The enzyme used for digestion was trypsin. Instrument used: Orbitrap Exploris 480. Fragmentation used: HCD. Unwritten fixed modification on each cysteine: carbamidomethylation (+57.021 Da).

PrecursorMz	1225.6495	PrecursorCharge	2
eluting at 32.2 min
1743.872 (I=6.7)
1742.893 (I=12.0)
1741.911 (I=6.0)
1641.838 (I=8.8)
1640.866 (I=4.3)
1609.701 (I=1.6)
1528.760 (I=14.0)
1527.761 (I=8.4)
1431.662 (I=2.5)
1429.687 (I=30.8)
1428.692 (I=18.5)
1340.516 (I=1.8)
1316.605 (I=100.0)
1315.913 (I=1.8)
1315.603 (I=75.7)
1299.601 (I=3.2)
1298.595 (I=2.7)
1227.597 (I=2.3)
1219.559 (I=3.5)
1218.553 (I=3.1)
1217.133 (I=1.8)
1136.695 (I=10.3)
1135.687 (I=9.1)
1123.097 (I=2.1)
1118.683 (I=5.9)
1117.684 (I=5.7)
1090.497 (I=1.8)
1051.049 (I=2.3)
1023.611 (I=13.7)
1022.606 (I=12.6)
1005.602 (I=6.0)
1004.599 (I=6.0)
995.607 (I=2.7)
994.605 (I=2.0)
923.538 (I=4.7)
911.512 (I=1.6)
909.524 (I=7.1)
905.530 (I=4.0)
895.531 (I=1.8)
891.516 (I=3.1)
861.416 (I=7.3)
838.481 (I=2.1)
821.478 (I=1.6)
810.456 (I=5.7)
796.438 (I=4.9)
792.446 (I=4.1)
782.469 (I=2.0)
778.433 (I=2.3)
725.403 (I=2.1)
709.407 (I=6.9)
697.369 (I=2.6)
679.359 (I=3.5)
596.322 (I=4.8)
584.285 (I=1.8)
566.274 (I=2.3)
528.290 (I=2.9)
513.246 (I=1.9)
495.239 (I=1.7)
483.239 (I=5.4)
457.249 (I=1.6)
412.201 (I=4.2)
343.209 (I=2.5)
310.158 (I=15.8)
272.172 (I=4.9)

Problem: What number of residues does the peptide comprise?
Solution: Residues: 22.

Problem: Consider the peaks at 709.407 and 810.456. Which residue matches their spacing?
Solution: A residue mass of 101.048, that of threonine (T), matches the observed gap of 101.049.

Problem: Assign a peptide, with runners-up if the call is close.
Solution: IIAGK(bio)TLVIPGANDGFEANAPR
ID confidence: 0.90

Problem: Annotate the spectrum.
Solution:
  272.172 y2
  343.209 y3
  412.201 internal-GK(bio)
  457.249 y4
  483.239 internal-AGK(bio)
  495.239 internal-GK(bio)T-H2O
  513.246 internal-GK(bio)T
  528.290 y5
  584.285 internal-AGK(bio)T
  596.322 internal-IAGK(bio)
  709.407 b5
  792.446 b6-H2O
  810.456 b6
  861.416 y8
  905.530 b7-H2O
  923.538 b7
  1004.599 b8-H2O
  1005.602 b8-H2O 13C
  1022.606 b8
  1023.611 b8 13C
  1090.497 y10
  1117.684 b9-H2O
  1118.683 b9-H2O 13C
  1135.687 b9
  1136.695 b9 13C
  1217.133 prec-NH3++
  1218.553 y12
  1219.559 y12 13C
  1315.603 y13
  1316.605 y13 13C
  1428.692 y14
  1429.687 y14 13C
  1527.761 y15
  1528.760 y15 13C

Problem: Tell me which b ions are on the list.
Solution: b5, b6, b7, b8 and b9.

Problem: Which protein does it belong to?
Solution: Peptidoglycan-binding protein LysM (BHS09_02865, A0AAE6KQD1), residues 45 to 66.